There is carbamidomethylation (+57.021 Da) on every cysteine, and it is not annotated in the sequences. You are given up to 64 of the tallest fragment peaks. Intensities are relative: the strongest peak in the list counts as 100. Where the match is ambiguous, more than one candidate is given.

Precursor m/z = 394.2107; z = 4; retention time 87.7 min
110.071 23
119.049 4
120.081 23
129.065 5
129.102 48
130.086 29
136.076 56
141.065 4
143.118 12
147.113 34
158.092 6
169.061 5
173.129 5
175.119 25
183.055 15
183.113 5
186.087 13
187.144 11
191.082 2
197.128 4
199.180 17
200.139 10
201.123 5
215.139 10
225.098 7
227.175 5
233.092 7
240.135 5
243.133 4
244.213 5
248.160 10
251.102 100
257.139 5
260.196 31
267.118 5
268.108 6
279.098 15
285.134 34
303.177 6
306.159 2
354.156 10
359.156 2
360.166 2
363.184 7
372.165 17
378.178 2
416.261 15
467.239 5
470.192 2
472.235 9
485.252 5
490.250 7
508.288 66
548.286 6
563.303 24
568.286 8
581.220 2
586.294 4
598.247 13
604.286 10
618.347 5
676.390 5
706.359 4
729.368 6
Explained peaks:
110.071	immonium H
120.081	immonium F
129.102	y1-H2O
130.086	y1-NH3
147.113	y1
243.133	b4^2
257.139	a2
260.196	y2
285.134	b2
354.156	b3-H2O
359.156	internal KDD
372.165	b3
467.239	b4-H2O
472.235	y4-H2O
485.252	b4
490.250	y4
568.286	b5-H2O
586.294	b5
618.347	y5
729.368	y6-NH3
Ranked matches:
1. FHSLTLEQKDDLK (prob. 99%)
Chemical formula: C70H112N18O23
Theoretical neutral mass: 1572.8148 Da
Precursor error: -0.7 ppm
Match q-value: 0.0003
Stretches of unproven order: F1-H2, L6-Q8

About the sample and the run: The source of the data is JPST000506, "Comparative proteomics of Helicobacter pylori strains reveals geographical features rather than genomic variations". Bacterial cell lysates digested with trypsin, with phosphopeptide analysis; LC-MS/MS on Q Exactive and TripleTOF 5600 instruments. Sample conditions: organism: Helicobacter pylori. Enzymatic digestion was performed using trypsin.